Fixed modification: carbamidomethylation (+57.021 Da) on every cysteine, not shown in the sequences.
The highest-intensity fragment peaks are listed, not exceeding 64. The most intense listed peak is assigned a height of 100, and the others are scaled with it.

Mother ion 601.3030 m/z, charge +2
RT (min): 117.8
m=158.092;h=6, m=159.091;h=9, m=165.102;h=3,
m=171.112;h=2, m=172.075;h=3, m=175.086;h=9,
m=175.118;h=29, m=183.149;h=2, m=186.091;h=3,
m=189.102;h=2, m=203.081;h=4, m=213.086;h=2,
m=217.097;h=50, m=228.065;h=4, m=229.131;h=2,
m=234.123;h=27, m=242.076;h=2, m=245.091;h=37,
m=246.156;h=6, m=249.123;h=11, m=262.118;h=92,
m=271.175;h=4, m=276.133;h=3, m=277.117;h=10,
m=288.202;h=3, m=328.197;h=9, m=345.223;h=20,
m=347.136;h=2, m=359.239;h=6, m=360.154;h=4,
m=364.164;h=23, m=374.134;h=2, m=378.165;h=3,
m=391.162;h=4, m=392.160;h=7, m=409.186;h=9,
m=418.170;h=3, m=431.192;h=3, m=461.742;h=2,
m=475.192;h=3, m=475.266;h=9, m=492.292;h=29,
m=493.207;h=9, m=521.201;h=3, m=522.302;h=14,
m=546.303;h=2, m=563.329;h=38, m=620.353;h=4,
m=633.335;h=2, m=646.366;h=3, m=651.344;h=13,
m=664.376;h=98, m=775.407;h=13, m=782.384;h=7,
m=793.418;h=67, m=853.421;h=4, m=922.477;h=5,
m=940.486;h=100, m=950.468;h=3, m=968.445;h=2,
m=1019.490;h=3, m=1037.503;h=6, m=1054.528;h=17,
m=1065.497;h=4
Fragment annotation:
* 175.118 = y1
* 288.202 = y2
* 345.223 = y3
* 492.292 = y4
* 563.329 = y5
* 664.376 = y6
* 793.418 = y7
* 940.486 = y8
* 1054.528 = y9
* 262.118 = b2
* 409.186 = b3
* 158.092 = y1-NH3
* 271.175 = y2-NH3
* 328.197 = y3-NH3
* 475.266 = y4-NH3
* 546.303 = y5-NH3
* 646.366 = y6-H2O
* 775.407 = y7-H2O
* 922.477 = y8-H2O
* 461.742 = y8-H2O++
* 1037.503 = y9-NH3
* 245.091 = b2-NH3
* 392.160 = b3-NH3
* 521.201 = b4-NH3
* 234.123 = a2
* 171.112 = int. GL
* 249.123 = int. FE-CO
* 276.133 = int. AFG
* 277.117 = int. FE
* 360.154 = int. FET-H2O
* 378.165 = int. FET
* 391.162 = int. NFE
Likeliest peptide: FNFETAFGLR - 99%
Modifications: none | Chemical formula: C57H80N14O15 | Backbone bonds with an ion: 9 of 9 | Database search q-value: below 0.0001 | Taxon: Ruegeria pomeroyi | Neutral mass: 1200.591 Da | Residues the ladder does not order: none

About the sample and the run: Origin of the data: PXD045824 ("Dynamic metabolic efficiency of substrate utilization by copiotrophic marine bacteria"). The study covers Alteromonas macleodii and Ruegeria pomeroyi DSS-3. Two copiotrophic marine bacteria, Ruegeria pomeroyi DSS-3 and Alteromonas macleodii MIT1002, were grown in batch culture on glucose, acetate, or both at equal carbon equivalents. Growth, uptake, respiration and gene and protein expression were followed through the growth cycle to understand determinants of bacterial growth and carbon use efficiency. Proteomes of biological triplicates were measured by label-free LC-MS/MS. Experimental condition: strain: DSS-3; material: cells; medium: acetate. The proteins underwent trypsin digestion. Analysis was carried out on Orbitrap Fusion.